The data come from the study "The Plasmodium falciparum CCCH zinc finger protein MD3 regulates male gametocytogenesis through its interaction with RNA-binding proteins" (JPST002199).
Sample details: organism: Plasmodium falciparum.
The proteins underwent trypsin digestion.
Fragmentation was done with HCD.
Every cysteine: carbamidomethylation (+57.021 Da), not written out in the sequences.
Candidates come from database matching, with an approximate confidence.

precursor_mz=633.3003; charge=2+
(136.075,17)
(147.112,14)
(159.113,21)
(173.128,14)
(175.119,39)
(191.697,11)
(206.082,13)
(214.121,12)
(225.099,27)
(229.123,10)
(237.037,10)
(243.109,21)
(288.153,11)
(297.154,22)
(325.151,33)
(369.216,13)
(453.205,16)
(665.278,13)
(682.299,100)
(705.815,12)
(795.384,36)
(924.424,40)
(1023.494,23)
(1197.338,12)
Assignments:
* 136.075 = immonium Y
* 175.119 = y1
* 214.121 = NV internal
* 225.099 = b2-H2O
* 243.109 = b2
* 325.151 = b3-NH3
* 453.205 = b4-H2O
* 665.278 = y5-NH3
* 682.299 = y5
* 795.384 = y6
* 924.424 = y7
* 1023.494 = y8
Leading candidate: QNVELPYSCR [99%]
Elemental formula: C53H84N16O18S
Calculated monoisotopic mass: 1264.5870 Da
Precursor error: -0.8 ppm
Matched intensity: 70%
Backbone bonds with an ion: 5 of 9
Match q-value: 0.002
Observed mass: 1264.586 Da